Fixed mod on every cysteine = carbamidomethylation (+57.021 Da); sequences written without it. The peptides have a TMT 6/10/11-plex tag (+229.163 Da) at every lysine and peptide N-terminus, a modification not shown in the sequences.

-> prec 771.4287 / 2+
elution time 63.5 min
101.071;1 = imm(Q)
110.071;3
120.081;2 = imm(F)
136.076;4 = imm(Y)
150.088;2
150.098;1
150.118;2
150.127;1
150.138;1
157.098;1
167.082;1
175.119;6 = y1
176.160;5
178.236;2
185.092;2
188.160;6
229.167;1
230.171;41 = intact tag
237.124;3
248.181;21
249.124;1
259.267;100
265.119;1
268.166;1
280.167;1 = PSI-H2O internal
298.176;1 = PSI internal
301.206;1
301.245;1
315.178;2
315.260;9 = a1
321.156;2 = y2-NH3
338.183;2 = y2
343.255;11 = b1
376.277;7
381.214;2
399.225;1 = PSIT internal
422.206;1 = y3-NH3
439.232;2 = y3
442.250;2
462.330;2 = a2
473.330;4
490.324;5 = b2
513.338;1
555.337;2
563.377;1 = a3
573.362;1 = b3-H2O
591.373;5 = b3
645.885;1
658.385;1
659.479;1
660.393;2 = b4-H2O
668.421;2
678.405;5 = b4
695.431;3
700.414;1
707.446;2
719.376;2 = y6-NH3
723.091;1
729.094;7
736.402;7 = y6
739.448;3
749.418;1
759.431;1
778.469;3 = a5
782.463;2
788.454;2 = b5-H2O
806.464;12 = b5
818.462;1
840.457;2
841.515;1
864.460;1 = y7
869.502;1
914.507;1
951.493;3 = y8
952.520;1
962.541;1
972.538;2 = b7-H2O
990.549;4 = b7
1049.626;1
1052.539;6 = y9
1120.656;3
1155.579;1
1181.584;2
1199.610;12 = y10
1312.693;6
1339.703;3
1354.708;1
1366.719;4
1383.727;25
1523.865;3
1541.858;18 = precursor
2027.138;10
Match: LFTSQPSITYR [confident]
Elemental formula: C68[13C]4H113N16[15N]O20
Monoisotopic mass: 1540.8452 Da
Precursor mass error: -1.5 ppm
Intensity explained: 39%
Bond coverage: 9 of 10
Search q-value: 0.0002
Source protein: Uncharacterized HTH-type transcriptional regulator YraN (yraN, O07906)
Position in protein: 25-35
Measured neutral mass: 1540.843 Da
Residues the ladder does not order: P6-S7

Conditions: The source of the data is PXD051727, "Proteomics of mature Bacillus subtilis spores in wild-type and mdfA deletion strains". The sample derives from Bacillus subtilis PY79. Sample details: strain: PY79; material: mature spores; extract: high pH reversed-phase peptide fraction; fraction: 7. Digestion of the proteins employed trypsin. The mass spectrometer used for acquisition was Orbitrap Fusion.